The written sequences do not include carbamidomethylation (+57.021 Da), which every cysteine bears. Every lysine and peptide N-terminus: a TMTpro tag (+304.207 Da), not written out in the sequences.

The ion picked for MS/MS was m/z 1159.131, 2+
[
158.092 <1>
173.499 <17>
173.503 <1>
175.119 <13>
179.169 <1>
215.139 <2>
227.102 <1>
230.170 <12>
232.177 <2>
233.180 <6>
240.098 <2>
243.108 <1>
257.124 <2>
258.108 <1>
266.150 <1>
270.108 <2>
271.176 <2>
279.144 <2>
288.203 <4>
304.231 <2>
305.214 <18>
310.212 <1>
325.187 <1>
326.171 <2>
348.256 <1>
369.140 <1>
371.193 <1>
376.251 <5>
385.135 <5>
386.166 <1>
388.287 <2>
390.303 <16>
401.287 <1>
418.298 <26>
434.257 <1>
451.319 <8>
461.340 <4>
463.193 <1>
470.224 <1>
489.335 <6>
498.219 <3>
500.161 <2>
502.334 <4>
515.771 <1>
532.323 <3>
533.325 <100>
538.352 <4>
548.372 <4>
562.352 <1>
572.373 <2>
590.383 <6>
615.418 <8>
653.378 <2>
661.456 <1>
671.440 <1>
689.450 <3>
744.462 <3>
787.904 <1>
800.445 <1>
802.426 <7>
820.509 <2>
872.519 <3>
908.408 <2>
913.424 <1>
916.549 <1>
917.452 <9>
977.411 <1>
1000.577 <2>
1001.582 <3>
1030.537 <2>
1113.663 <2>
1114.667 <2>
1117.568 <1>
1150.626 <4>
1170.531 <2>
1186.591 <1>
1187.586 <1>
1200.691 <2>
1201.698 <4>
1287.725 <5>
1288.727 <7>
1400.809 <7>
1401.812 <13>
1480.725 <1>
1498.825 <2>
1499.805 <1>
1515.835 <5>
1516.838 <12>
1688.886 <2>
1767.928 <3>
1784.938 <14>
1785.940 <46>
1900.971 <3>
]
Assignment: LDPGDDISSLQQEITILR (99%)
Molecular formula: C94[13C]7H170N24[15N]2O35
Monoisotopic mass: 2316.2497 Da
Explained intensity: 58%
Bonds covered: 15 of 17
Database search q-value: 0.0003
Order not shown by the fragments: P3-D5
What each peak is: 175.119 [y1], 288.203 [y2], 401.287 [y3], 502.334 [y4], 615.418 [y5], 744.462 [y6], 872.519 [y7], 1000.577 [y8], 1113.663 [y9], 1200.691 [y10], 1287.725 [y11], 1400.809 [y12], 1515.835 [y13], 1784.938 [y16], 418.298 [b1], 533.325 [b2], 802.426 [b5], 917.452 [b6], 1030.537 [b7], 1117.568 [b8], 158.092 [y1-NH3], 271.176 [y2-NH3], 1186.591 [b9-H2O], 390.303 [a1], 1150.626 [p-NH3^2], 215.139 [int. IT], 240.098 [int. QE-H2O], 257.124 [int. QQ], 258.108 [int. QE], 270.108 [int. DPG], 371.193 [int. QEI], 385.135 [int. DPGD], 386.166 [int. QQE], 498.219 [int. PGDDI], 305.214 [tag ion], 1001.582 [y8 isotope], 1114.667 [y9 isotope], 1187.586 [b9-H2O isotope], 1288.727 [y11 isotope]

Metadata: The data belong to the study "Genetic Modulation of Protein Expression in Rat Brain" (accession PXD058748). organism=Rattus norvegicus. Protein cleavage by trypsin. How were the spectra acquired? On Orbitrap Fusion, using HCD.